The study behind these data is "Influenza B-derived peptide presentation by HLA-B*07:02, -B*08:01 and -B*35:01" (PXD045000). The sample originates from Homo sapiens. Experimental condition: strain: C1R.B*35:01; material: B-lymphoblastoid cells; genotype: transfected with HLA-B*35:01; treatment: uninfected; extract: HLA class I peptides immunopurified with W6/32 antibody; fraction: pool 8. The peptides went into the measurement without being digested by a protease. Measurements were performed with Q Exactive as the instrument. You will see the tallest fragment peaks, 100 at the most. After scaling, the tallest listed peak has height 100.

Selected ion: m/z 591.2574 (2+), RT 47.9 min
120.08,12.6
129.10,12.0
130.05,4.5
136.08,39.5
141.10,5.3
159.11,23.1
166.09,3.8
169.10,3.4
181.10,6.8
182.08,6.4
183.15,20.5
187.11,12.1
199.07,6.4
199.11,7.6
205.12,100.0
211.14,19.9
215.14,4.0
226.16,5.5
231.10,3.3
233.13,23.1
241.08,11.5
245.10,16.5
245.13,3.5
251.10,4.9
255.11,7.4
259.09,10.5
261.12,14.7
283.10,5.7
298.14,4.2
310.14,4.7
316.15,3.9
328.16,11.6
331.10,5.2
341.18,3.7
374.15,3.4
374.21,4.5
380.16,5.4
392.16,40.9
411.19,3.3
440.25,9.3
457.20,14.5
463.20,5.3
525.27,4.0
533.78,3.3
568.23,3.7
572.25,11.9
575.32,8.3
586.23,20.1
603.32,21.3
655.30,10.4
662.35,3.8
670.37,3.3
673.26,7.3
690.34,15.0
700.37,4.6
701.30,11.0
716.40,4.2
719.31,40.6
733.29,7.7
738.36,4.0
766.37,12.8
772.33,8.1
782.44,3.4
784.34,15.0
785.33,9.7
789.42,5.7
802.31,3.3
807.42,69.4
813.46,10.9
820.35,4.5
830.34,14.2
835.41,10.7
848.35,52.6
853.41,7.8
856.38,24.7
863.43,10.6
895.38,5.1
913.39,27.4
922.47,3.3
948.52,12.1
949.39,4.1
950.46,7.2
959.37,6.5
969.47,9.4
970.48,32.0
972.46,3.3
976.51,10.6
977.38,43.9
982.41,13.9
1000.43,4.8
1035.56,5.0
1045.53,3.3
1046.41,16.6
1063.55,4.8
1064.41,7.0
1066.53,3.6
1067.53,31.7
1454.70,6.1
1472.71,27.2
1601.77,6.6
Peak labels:
205.12,y2+ +SV
463.20,y4+ +EE
245.10,b2+ +M(+15.99)P
392.16,b3+ +F
719.31,b6+ +PTE
848.35,b7+ +E
977.38,b8+ +E
187.11,y2-H2O+
316.15,y3-H2O+
772.33,y7-H2O+
181.10,b2-CH4SO+
374.15,b3-H2O+
572.25,b5-H2O+
701.30,b6-H2O+
830.34,b7-H2O+
913.39,b8-CH4SO+
959.37,b8-H2O+
1000.43,b9-CH4SO+
1046.41,b9-H2O+
820.35,a7+
949.39,a8+
457.20,internal-PTEE
586.23,internal-PTEEE
Best match: M(+15.99)PFPTEEESV (very strong)
Elemental formula: C51H76N10O20S | Theoretical neutral mass: 1180.4958 Da | Matched intensity: 37% | Cleavages seen: 5 of 9 | Protein: Proto-oncogene vav (VAV1, P15498) | Position in protein: 127-136 | Organism: Homo sapiens | Order not fixed by the main ion series: M1-P2, P4-E6, S9-V10
Another precursor seems to contribute: LPYPKDVYSV, 2+, precursor 590.82. Ions: b2+ 211.14, b3+ 374.21, y7+ 807.42, y8+ 970.48, b8+ 976.51